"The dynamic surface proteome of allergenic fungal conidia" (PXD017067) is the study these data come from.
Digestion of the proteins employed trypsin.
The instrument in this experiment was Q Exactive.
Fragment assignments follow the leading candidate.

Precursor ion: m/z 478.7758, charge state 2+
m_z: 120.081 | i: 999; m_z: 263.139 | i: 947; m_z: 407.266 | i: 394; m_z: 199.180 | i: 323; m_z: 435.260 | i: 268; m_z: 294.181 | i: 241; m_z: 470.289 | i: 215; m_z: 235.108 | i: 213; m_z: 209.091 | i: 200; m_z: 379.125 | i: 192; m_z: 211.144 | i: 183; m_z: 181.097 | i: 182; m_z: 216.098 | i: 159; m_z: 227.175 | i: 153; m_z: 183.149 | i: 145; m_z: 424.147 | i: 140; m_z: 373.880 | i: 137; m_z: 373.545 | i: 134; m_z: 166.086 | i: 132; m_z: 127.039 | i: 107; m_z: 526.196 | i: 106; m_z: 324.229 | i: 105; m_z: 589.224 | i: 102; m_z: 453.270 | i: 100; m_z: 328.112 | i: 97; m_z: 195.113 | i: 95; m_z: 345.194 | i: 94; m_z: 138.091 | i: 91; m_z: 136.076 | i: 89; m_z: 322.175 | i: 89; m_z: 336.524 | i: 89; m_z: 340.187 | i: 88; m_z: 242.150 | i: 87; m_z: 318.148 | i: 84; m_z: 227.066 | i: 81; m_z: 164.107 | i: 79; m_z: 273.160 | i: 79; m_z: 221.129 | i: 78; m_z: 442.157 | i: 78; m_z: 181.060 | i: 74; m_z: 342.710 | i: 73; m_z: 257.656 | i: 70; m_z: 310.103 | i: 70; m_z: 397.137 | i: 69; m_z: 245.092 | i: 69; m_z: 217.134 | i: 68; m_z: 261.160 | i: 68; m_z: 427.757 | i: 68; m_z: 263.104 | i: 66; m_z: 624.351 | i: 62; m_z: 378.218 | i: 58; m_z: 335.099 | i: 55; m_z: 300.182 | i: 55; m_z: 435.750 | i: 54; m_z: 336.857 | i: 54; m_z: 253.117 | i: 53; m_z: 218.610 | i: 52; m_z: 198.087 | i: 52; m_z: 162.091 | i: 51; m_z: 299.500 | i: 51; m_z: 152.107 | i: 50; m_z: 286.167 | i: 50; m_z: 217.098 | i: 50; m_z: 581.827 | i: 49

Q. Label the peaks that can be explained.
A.
* 166.09 = y_1 +F
* 263.14 = y_2 +P
* 340.19 = b_3 +EPI
* 453.27 = b_4 +I
* 209.09 = b_2-H2O
* 322.18 = b_3-H2O
* 435.26 = b_4-H2O
* 324.23 = int PII
* 120.08 = imm F

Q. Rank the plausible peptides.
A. EPIILQPF 95%

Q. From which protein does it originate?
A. Glutamate synthase [NADH] (AA0117_g4806, A0A4Q4NK42, Alternaria alternata), residues 182 to 189 (other genes whose proteins hold it: 2).

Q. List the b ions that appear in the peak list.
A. b3 and b4.

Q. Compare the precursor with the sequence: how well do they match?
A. Against the calculated m/z of 478.7762, the error is -0.9 ppm.

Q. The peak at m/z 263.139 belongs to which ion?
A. For m/z 263.139, the assignment is y_2: the last 2 residues (PF), charge 1+.